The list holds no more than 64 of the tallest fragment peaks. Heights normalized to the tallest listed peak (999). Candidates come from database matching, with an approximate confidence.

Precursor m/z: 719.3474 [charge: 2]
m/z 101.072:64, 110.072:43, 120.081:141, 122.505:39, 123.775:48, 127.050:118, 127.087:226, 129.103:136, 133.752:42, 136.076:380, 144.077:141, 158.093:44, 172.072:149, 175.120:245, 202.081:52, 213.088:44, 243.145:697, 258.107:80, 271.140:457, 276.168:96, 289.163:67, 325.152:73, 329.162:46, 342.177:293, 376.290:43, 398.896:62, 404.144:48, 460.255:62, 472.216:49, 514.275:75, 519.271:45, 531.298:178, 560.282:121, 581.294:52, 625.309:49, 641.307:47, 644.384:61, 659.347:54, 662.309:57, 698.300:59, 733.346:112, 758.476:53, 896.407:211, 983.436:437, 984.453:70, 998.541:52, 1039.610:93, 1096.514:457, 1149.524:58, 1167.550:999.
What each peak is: 175.120 -> y1; 289.163 -> y3; 662.309 -> y7; 733.346 -> y8; 896.407 -> y9; 983.436 -> y10; 1096.514 -> y11; 1167.550 -> y12; 172.072 -> b1; 271.140 -> b2; 342.177 -> b3; 158.093 -> y1-17; 329.162 -> y4-17; 625.309 -> y13-17^2; 325.152 -> b3-17; 144.077 -> a1; 243.145 -> a2; 136.076 -> immonium Y
What it could be:
#1 [Carbamidomethyl]-NVALSYAC[Carbamidomethyl]GVGGGR - 0.80

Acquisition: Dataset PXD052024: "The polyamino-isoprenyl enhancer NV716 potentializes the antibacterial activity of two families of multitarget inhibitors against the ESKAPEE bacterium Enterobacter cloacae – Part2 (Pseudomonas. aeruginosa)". Sample: Pseudomonas aeruginosa BWHPSA046. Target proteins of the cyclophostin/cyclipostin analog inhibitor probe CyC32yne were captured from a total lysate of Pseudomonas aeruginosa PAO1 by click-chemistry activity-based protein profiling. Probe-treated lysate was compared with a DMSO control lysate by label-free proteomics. Recorded for this sample: strain: PAO1; material: total cell lysate; extract: streptavidin enrichment of desthiobiotin-clicked proteins. Protease used: trypsin. Which instrument? Q Exactive Plus. The software merged each recognised isotope cluster into one peak at charge 1.